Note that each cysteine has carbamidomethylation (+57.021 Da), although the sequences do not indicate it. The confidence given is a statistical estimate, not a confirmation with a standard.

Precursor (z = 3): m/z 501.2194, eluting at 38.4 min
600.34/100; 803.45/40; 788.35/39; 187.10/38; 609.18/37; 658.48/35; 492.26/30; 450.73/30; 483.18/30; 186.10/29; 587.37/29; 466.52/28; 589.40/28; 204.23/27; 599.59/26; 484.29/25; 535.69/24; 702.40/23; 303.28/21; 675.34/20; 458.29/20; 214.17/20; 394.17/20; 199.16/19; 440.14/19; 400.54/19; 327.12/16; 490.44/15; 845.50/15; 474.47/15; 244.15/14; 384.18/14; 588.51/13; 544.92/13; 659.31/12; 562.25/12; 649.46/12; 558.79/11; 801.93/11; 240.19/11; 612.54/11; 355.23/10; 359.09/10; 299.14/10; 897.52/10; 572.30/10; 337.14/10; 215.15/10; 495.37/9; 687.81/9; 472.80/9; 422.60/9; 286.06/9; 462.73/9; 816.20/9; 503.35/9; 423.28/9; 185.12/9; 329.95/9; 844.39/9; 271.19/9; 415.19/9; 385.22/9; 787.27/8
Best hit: MGNT(ph)SSERAALER
Assignment confidence: uncertain
Next best: MGNTS(ph)SERAALER - outside chance; MGNTSS(ph)ERAALER - outside chance
Ions assigned (best match): b3 (303.28); b6++ (329.95); b7++ (394.17); y8++ (466.52); b6 (658.48); b6 isotope (659.31); b7 (787.27); b8-H3PO4 (845.50)

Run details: Origin (species): Mus musculus. Experimental condition: material: oncogene-expressing (E1A, HRas G12V) mouse embryonic fibroblasts; genotype: control shRNA (Renilla); medium: DMEM with 10% FBS. Digestion protease: trypsin. The instrument in this experiment was Orbitrap Eclipse; ions were fragmented by HCD. Expect fragment mass errors of up to 0.5 m/z.